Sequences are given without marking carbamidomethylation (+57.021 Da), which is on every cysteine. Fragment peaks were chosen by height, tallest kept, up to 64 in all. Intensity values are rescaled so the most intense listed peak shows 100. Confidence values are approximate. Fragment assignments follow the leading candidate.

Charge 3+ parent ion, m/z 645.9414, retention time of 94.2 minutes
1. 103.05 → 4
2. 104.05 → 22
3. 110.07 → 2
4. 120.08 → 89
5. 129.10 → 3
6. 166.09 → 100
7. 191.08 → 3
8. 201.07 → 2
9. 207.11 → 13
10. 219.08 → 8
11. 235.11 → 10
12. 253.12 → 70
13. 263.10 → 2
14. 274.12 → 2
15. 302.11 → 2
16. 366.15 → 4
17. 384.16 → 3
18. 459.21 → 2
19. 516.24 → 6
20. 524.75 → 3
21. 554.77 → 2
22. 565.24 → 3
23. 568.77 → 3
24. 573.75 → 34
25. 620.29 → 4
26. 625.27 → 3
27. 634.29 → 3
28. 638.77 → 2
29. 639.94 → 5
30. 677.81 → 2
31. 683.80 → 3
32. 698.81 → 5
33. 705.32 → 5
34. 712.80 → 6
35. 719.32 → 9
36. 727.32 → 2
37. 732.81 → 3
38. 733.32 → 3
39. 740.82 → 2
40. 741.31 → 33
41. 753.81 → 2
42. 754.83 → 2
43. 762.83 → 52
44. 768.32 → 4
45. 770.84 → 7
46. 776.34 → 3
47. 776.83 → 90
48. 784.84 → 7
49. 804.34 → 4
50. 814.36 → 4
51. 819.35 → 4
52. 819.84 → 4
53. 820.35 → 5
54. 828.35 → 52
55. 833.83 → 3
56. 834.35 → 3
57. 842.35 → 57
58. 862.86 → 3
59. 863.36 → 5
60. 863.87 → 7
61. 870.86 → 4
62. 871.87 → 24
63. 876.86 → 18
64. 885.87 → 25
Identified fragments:
y1: 166.09
y2: 253.12
y3: 384.16
b2: 302.11
b7++: 459.21
b8++: 516.24
b9++: 573.75
b11++: 712.80
b12++: 741.31
b13++: 776.83
b14++: 842.35
b15++: 885.87
y2-H2O: 235.11
y3-H2O: 366.15
b9-NH3++: 565.24
b10-NH3++: 638.77
b13-NH3++: 768.32
b15-H2O++: 876.86
a2: 274.12
parent-H2O+++: 639.94
internal MS-CO: 191.08
internal MS-H2O: 201.07
internal MS: 219.08
internal DF: 263.10
immonium M: 104.05
immonium F: 120.08
Top hit: DWDRTSRNDFMGAMSF (confidence 0.99)
Monoisotopic mass: 1934.8040 Da; Mass error: -0.8 ppm; Share of listed intensity explained: 69%; Bonds covered: 9 of 15; Protein's organism: Homo sapiens; Measured neutral mass: 1934.802 Da

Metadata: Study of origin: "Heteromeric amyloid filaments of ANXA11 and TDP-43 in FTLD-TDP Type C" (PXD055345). Material from Homo sapiens was analysed. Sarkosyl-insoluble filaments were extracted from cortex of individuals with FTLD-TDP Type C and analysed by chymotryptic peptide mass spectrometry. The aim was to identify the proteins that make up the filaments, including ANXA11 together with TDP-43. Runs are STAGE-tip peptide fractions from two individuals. Experimental condition: material: prefrontal cortex, sarkosyl-insoluble filament extract; clinical group: FTLD-TDP type C; extract: sarkosyl-insoluble, chymotrypsin digest; fraction: 1. Digested with chymotrypsin. Instrument: Q Exactive Plus; fragmentation: HCD.